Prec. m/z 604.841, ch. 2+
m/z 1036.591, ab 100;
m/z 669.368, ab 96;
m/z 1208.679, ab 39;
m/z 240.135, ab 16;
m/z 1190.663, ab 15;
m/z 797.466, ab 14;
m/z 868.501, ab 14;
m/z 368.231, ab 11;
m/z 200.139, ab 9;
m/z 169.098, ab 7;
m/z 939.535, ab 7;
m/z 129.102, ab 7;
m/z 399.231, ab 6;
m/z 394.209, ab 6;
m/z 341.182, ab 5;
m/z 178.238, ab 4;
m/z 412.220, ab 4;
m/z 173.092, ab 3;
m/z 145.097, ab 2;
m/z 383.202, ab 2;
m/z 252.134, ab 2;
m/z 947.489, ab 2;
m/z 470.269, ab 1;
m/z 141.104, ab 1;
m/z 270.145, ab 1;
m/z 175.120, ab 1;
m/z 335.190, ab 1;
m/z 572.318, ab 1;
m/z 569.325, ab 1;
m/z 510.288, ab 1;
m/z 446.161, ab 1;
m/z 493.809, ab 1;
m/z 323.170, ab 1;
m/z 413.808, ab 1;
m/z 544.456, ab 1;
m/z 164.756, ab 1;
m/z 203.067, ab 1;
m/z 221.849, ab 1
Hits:
1. ATPAAKPATPGAR | confident
Elemental formula: C52H89N17O16; Theoretical neutral mass: 1207.6673 Da; Intensity explained: 91%; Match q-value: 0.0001; Protein: Microtubule-associated protein 1A-like (LOC113508695, A0A7E5X2Y6); Protein positions: 1559-1571; Organism: Trichoplusia ni; Observed mass: 1207.667 Da
Peak annotations:
- y1, 175.120
- y6, 572.318
- y7, 669.368
- y7++, 335.190
- y8, 797.466
- y8++, 399.231
- y9, 868.501
- y10, 939.535
- y10++, 470.269
- y11, 1036.591
- y12++, 569.325
- b2, 173.092
- b3, 270.145
- b4, 341.182
- b5, 412.220
- y4-NH3, 383.202
- y11-NH3++, 510.288
- b3-H2O, 252.134
- b4-H2O, 323.170
- b5-H2O, 394.209
- a2, 145.097
- precursor, 1208.679
- PA-CO internal, 141.104
- PA internal, 169.098
- AK internal, 200.139
- PAA internal, 240.135
- PAAK internal, 368.231

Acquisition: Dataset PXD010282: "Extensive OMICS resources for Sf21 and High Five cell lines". The study's record names Spodoptera frugiperda and Trichoplusia ni. Sample details: strain: High Five; material: cells; extract: tryptic peptides, high pH reversed-phase prefractionated; method: MaxQuant Andromeda peak list, HCD FTMS. The protease here was trypsin. Fragment m/z values are singly charged equivalents where a charge could be assigned, and as recorded otherwise.